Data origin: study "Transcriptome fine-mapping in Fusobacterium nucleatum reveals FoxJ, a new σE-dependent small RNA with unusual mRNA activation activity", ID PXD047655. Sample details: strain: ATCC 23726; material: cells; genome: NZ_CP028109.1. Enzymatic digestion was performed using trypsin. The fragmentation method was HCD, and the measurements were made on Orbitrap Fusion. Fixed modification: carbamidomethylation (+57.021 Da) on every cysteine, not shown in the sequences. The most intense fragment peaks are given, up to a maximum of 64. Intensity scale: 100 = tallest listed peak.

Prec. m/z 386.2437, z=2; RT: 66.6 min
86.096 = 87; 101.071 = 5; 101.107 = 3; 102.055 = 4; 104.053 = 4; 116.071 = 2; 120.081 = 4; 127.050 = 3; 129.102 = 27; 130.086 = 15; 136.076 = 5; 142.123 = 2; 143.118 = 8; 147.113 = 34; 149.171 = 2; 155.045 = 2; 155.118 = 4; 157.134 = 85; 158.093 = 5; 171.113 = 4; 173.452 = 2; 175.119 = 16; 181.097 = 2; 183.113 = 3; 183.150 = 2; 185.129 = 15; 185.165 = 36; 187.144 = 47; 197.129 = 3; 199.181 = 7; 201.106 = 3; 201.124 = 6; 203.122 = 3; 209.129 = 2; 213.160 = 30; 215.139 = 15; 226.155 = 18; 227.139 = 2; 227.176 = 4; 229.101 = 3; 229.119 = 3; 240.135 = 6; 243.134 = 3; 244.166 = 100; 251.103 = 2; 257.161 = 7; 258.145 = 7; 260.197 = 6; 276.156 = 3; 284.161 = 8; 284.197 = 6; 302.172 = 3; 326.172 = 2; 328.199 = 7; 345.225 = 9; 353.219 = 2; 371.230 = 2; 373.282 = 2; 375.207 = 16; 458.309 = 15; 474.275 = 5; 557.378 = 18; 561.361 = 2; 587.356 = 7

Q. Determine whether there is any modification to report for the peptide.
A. Nope.

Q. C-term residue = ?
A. That is lysine (K).

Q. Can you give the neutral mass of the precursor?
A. 770.473 Da, found by subtracting 1.00728 from the m/z and multiplying the difference by 2.

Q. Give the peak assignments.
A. y1 +K = 147.113 | y2 +P = 244.166 | y3 +M = 375.207 | y4 +V = 474.275 | y5 +I = 587.356 | b2 +AI = 185.129 | y1-H2O = 129.102 | y1-NH3 = 130.086 | y2-H2O = 226.155 | y2-NH3 = 227.139 | a2 = 157.134 | internal IV-CO = 185.165 | internal II-CO = 199.181 | internal MP-CO = 201.106 | internal IV = 213.160 | internal II = 227.176 | internal MP = 229.101 | imm(L/I) = 86.096 | imm(K) = 101.107 | imm(M) = 104.053

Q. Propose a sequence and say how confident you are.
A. {"AIIVMPK": 0.95}

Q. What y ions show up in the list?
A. y1, y2, y3, y4 and y5.

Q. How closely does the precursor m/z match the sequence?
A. We calculate m/z 386.2435, so the error is +0.5 ppm.